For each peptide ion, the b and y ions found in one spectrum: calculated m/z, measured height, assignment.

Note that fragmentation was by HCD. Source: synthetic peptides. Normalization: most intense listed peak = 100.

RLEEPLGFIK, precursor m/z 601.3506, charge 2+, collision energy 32
Ion at 147.113, int. 66 (y1)
Ion at 260.197, int. 40 (y2)
Ion at 270.192, int. 2 (b2)
Ion at 313.169, int. 5 (b5²⁺)
Ion at 369.711, int. 4 (b6²⁺)
Ion at 398.222, int. 9 (b7²⁺)
Ion at 399.235, int. 8 (b3)
Ion at 407.265, int. 8 (y3)
Ion at 464.287, int. 12 (y4)
Ion at 471.756, int. 6 (b8²⁺)
Ion at 528.278, int. 25 (b4)
Ion at 625.330, int. 6 (b5)
Ion at 674.424, int. 12 (y6)
Ion at 738.414, int. 15 (b6)
Ion at 795.436, int. 82 (b7)
Ion at 803.466, int. 2 (y7)
Ion at 932.509, int. 2 (y8)
Ion at 942.504, int. 100 (b8)
Ion at 1045.593, int. 3 (y9)
Ion at 1055.588, int. 35 (b9)

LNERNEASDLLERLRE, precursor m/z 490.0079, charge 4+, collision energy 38
Ion at 148.060, int. 18 (y1)
Ion at 228.134, int. 8 (b2)
Ion at 287.177, int. 11 (y4²⁺)
Ion at 304.162, int. 2 (y2)
Ion at 351.698, int. 3 (y5²⁺)
Ion at 408.240, int. 9 (y6²⁺)
Ion at 417.246, int. 8 (y3)
Ion at 464.782, int. 74 (y7²⁺)
Ion at 522.296, int. 17 (y8²⁺)
Ion at 534.285, int. 21 (y13³⁺)
Ion at 565.812, int. 42 (y9²⁺)
Ion at 573.347, int. 3 (y4)
Ion at 577.299, int. 30 (y14³⁺)
Ion at 601.330, int. 33 (y10²⁺)
Ion at 615.313, int. 100 (y15³⁺)
Ion at 722.873, int. 9 (y12²⁺)
Ion at 756.363, int. 4 (b6)
Ion at 815.473, int. 4 (y6)

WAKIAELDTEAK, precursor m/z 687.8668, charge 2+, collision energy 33
Ion at 147.113, int. 16 (y1)
Ion at 218.150, int. 36 (y2)
Ion at 258.124, int. 21 (b2)
Ion at 347.193, int. 9 (y3)
Ion at 386.219, int. 15 (b3)
Ion at 448.240, int. 32 (y4)
Ion at 499.303, int. 32 (b4)
Ion at 559.309, int. 31 (y10²⁺)
Ion at 563.267, int. 15 (y5)
Ion at 570.340, int. 6 (b5)
Ion at 594.827, int. 9 (y11²⁺)
Ion at 676.351, int. 22 (y6)
Ion at 699.382, int. 4 (b6)
Ion at 805.394, int. 24 (y7)
Ion at 812.466, int. 2 (b7)
Ion at 876.431, int. 100 (y8)
Ion at 927.493, int. 4 (b8)
Ion at 989.515, int. 66 (y9)
Ion at 1028.541, int. 1 (b9)
Ion at 1117.610, int. 20 (y10)
Ion at 1157.584, int. 2 (b10)
Ion at 1188.647, int. 9 (y11)

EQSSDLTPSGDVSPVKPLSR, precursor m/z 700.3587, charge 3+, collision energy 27
Ion at 258.108, int. 9 (b2)
Ion at 345.140, int. 2 (b3)
Ion at 398.756, int. 2 (y7²⁺)
Ion at 442.272, int. 2 (y8²⁺)
Ion at 472.288, int. 5 (y4)
Ion at 491.806, int. 3 (y9²⁺)
Ion at 577.830, int. 3 (y11²⁺)
Ion at 600.383, int. 1 (y5)
Ion at 621.346, int. 3 (y12²⁺)
Ion at 660.284, int. 1 (b6)
Ion at 669.872, int. 100 (y13²⁺)
Ion at 720.396, int. 45 (y14²⁺)
Ion at 761.331, int. 1 (b7)
Ion at 776.938, int. 15 (y15²⁺)
Ion at 796.504, int. 5 (y7)
Ion at 834.452, int. 12 (y16²⁺)
Ion at 877.968, int. 10 (y17²⁺)
Ion at 883.536, int. 4 (y8)
Ion at 921.484, int. 25 (y18²⁺)
Ion at 982.604, int. 2 (y9)
Ion at 1338.738, int. 4 (y13)

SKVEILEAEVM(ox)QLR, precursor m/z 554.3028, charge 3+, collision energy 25
Ion at 175.119, int. 20 (y1)
Ion at 216.134, int. 11 (b2)
Ion at 279.168, int. 2 (b5²⁺)
Ion at 282.152, int. 12 (y4²⁺)
Ion at 288.203, int. 13 (y2)
Ion at 315.203, int. 4 (b3)
Ion at 331.686, int. 39 (y5²⁺)
Ion at 335.710, int. 4 (b6²⁺)
Ion at 396.208, int. 6 (y6²⁺)
Ion at 400.232, int. 15 (b7²⁺)
Ion at 416.262, int. 30 (y3)
Ion at 431.726, int. 21 (y7²⁺)
Ion at 435.750, int. 10 (b8²⁺)
Ion at 444.245, int. 11 (b4)
Ion at 496.247, int. 5 (y8²⁺)
Ion at 500.271, int. 7 (b9²⁺)
Ion at 549.806, int. 3 (b10²⁺)
Ion at 552.790, int. 8 (y9²⁺)
Ion at 557.329, int. 53 (b5)
Ion at 563.297, int. 100 (y4)
Ion at 609.332, int. 2 (y10²⁺)
Ion at 623.323, int. 2 (b11²⁺)
Ion at 662.365, int. 71 (y5)
Ion at 670.413, int. 35 (b6)
Ion at 687.353, int. 2 (b12²⁺)
Ion at 743.895, int. 2 (b13²⁺)
Ion at 791.408, int. 32 (y6)
Ion at 799.456, int. 42 (b7)
Ion at 862.445, int. 33 (y7)
Ion at 870.493, int. 27 (b8)
Ion at 991.488, int. 13 (y8)
Ion at 999.536, int. 42 (b9)
Ion at 1098.604, int. 4 (b10)

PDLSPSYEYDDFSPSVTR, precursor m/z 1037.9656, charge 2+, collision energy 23
Ion at 175.119, int. 8 (y1)
Ion at 213.087, int. 28 (b2)
Ion at 276.167, int. 12 (y2)
Ion at 326.171, int. 38 (b3)
Ion at 413.203, int. 100 (b4)
Ion at 510.256, int. 3 (b5)
Ion at 559.320, int. 40 (y5)
Ion at 597.288, int. 4 (b6)
Ion at 646.352, int. 26 (y6)
Ion at 760.351, int. 14 (b7)
Ion at 793.420, int. 29 (y7)
Ion at 831.868, int. 53 (y14²⁺)
Ion at 875.384, int. 21 (y15²⁺)
Ion at 889.394, int. 20 (b8)
Ion at 908.447, int. 25 (y8)
Ion at 931.926, int. 12 (y16²⁺)
Ion at 1023.474, int. 28 (y9)
Ion at 1052.457, int. 8 (b9)
Ion at 1167.484, int. 13 (b10)
Ion at 1186.537, int. 23 (y10)
Ion at 1282.511, int. 12 (b11)
Ion at 1315.580, int. 18 (y11)
Ion at 1429.579, int. 7 (b12)
Ion at 1478.643, int. 3 (y12)
Ion at 1516.611, int. 8 (b13)
Ion at 1662.728, int. 37 (y14)

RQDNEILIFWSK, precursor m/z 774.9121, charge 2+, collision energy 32
Ion at 147.113, int. 33 (y1)
Ion at 234.145, int. 98 (y2)
Ion at 285.167, int. 4 (b2)
Ion at 378.685, int. 15 (b6²⁺)
Ion at 400.194, int. 29 (b3)
Ion at 420.224, int. 63 (y3)
Ion at 435.227, int. 28 (b7²⁺)
Ion at 491.769, int. 13 (b8²⁺)
Ion at 514.237, int. 3 (b4)
Ion at 565.304, int. 4 (b9²⁺)
Ion at 567.293, int. 54 (y4)
Ion at 643.279, int. 29 (b5)
Ion at 658.343, int. 9 (b10²⁺)
Ion at 680.377, int. 13 (y5)
Ion at 701.859, int. 2 (b11²⁺)
Ion at 756.363, int. 44 (b6)
Ion at 793.461, int. 8 (y6)
Ion at 869.448, int. 97 (b7)
Ion at 906.545, int. 2 (y7)
Ion at 982.532, int. 100 (b8)
Ion at 1129.600, int. 97 (b9)
Ion at 1149.630, int. 3 (y9)
Ion at 1315.679, int. 24 (b10)
Ion at 1402.711, int. 10 (b11)

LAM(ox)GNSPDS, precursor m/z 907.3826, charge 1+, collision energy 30
Ion at 318.130, int. 100 (y3)
Ion at 332.164, int. 47 (b3)
Ion at 389.185, int. 17 (b4)
Ion at 405.162, int. 59 (y4)
Ion at 503.228, int. 39 (b5)
Ion at 590.260, int. 77 (b6)
Ion at 723.261, int. 30 (y7)